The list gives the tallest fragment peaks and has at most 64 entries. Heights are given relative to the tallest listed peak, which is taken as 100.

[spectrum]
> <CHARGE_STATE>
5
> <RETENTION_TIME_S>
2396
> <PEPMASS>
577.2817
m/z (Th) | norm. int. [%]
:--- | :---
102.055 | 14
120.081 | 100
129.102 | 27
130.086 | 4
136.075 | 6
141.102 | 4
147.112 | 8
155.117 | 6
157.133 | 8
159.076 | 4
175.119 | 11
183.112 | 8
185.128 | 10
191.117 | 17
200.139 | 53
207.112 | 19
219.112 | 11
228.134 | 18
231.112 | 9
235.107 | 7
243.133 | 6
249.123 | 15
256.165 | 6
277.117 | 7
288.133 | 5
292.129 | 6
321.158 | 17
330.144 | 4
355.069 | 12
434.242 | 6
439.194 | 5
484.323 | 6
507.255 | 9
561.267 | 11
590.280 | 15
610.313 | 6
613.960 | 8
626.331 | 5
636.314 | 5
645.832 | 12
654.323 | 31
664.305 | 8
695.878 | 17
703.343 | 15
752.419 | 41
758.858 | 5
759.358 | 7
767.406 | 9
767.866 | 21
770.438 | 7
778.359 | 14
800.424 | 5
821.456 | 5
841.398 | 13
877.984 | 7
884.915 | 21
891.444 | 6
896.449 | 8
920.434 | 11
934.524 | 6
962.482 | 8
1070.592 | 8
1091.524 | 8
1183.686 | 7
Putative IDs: {"SKGYAFIEFASFEDAKEALNSC(cam)NKR": "99%"}
Formula: C127H192N34O41S
Stretches of unproven order: S1-A5, N20-K24
Peak annotations: 120.081: immonium F; 200.139: int. AK; 654.323: b(6); 884.915: y(15)(2+); 767.866: y(13)(2+); 207.112: int. YA-CO; 228.134: int. LN; 191.117: int. AF-CO; 249.123: int. EF-CO; 590.280: y(15)(3+); 703.343: y(12)(2+); 102.055: immonium E; 778.359: y(6); 841.398: y(14)(2+); 645.832: y(11)(2+); 561.267: y(14)(3+); 920.434: y(16)(2+); 175.119: y(1); 219.112: int. AF; 185.128: int. AL; 767.406: b(7); 507.255: b(5); 157.133: int. AL-CO; 1091.524: y(9); 613.960: y(16)(3+); 896.449: b(8); 962.482: y(8); 235.107: int. YA; 759.358: y(13)-NH3(2+); 277.117: int. EF; 610.313: y(10)(2+); 136.075: immonium Y; 891.444: y(7); 243.133: int. IE; 292.129: int. GYA; 636.314: b(6)-H2O; 758.858: y(13)-H2O(2+); 439.194: int. GYAF; 626.331: a(6); 159.076: int. AS

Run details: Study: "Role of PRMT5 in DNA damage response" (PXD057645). Sampled organism(s): Homo sapiens. For digestion, trypsin was used. Spectra were acquired by HCD fragmentation; the instrument was Orbitrap Exploris 240.